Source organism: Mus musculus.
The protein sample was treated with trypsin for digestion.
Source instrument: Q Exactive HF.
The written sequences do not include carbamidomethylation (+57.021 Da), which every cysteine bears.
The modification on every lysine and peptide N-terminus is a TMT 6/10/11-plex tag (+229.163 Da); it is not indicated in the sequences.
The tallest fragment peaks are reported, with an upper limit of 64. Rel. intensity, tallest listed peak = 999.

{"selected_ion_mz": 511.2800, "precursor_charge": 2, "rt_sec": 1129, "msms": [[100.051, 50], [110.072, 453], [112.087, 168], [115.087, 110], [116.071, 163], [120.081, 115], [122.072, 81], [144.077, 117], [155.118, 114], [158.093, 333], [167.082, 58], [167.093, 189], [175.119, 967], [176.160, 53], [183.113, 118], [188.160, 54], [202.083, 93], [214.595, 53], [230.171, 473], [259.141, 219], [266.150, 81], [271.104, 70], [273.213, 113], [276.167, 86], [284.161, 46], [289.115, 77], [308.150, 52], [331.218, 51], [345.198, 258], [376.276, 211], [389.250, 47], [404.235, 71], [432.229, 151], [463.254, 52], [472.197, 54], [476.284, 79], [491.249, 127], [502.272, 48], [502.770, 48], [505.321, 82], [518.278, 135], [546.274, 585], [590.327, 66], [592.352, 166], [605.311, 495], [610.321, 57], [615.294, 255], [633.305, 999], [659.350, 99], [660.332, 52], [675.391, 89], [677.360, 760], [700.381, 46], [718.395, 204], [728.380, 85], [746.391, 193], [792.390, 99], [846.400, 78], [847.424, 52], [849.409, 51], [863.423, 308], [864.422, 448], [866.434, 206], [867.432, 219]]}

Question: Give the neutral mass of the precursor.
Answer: Neutral mass = 2 × (m/z − 1.00728) = 1020.545 Da.

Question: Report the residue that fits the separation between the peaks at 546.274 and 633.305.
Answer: The observed gap, 87.031, agrees with the residue mass of serine (S), 87.032.

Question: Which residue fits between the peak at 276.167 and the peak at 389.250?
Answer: Gap of 113.083 observed, consistent with residue mass 113.084 for leucine or isoleucine (L/I).

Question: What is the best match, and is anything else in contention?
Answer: DSNSLTR - 99%

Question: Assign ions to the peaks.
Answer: b_4 at 633.305, y_1 at 175.119, y_6 at 677.360, b_3 at 546.274, a_4 at 605.311, whole tag at 230.171, y_1-NH3 at 158.093, b_1 at 345.198, b_4-H2O at 615.294, y_2-NH3 at 259.141, a_5 at 718.395, b_5 at 746.391, imm(R-NH3) at 112.087, b_2 at 432.229, a_3 at 518.278, y_6-H2O at 659.350, int. SN at 202.083, y_2 at 276.167, b_5-H2O at 728.380, y_4 at 476.284, int. SNS at 289.115, a_2 at 404.235, int. SNS-H2O at 271.104, y_5 at 590.327, y_6-NH3 at 660.332, precursor-NH3(2+) at 502.770, precursor-H2O(2+) at 502.272, y_3 at 389.250

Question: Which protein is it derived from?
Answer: Fibrinogen alpha chain (Fga, E9PV24), residues 102 to 108.

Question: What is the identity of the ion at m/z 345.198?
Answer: What appears at m/z 345.198 is b_1, namely the first residue (D), charge 1+.